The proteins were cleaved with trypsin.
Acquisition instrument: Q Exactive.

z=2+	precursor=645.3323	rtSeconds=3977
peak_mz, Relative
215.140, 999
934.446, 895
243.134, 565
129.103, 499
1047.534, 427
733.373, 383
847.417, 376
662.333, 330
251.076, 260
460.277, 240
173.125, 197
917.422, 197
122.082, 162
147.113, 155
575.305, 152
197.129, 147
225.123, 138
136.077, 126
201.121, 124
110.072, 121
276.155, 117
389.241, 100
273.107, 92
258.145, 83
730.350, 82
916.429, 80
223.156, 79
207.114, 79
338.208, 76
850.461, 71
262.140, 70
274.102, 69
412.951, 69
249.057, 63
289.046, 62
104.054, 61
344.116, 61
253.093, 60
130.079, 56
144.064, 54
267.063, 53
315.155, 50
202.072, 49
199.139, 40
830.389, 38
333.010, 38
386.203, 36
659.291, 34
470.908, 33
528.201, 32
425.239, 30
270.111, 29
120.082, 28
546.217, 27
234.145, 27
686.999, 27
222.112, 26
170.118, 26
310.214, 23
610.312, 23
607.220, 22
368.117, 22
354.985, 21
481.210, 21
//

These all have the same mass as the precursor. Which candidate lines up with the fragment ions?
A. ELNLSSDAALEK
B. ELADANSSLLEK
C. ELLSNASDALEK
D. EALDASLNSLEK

Candidate C, ELLSNASDALEK.

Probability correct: 0.99
Interpreted peaks:
- y1-H2O+, 129.10
- y1+, 147.11
- LS internal, 201.12
- a2+, 215.14
- b2-H2O+, 225.12
- b2+, 243.13
- y2-H2O+, 258.15
- ASD internal, 274.10
- y2+, 276.16
- b3-H2O+, 338.21
- LSNA internal, 386.20
- y3+, 389.24
- b4-H2O+, 425.24
- y4+, 460.28
- y5+, 575.31
- y6+, 662.33
- y7+, 733.37
- b8+, 830.39
- y8+, 847.42
- y9-H2O+, 916.43
- y9-NH3+, 917.42
- y9+, 934.45
- y10+, 1047.53